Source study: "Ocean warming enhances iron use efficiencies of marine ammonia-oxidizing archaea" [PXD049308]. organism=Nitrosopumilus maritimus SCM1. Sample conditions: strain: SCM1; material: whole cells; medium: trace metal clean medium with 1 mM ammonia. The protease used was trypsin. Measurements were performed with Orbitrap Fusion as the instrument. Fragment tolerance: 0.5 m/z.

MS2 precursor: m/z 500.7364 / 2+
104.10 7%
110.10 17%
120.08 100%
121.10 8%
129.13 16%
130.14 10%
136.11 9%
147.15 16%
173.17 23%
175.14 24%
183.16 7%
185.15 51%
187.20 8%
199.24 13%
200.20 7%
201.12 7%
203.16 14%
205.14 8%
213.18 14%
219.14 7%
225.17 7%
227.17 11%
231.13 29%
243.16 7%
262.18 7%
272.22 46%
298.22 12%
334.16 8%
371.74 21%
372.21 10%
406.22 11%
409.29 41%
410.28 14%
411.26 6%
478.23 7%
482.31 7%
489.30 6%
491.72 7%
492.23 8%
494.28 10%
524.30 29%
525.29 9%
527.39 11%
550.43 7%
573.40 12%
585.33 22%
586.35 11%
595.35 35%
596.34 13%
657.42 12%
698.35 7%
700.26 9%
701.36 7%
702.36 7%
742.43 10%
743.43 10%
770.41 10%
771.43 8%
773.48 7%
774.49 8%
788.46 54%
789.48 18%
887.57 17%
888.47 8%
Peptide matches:
- [Gln->pyro-Glu]-QFFADHPR	99%
Modifications: cyclisation to pyroglutamate on the N-terminus | Chemical formula: C47H61N13O12 | Calculated monoisotopic mass: 999.4563 Da | Precursor error: +2.0 ppm | Bond coverage: 6 of 7 | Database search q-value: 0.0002 | Protein: Periplasmic ligand-binding sensor protein (Nmar_0363, A9A475) | Residues: 108-115 | Neutral mass: 999.458 Da
Fragment annotation:
120.08: imm(F)
272.22: y2+
409.29: y3+
595.35: y5+
524.30: y4+
231.13: a2+
175.14: y1+
371.74: y6++
110.10: imm(H)
410.28: y3+ isotope
596.34: y5+ isotope
298.22: y5++
406.22: b3+
742.43: y6+
525.29: y4+ isotope
491.72: precursor-H2O++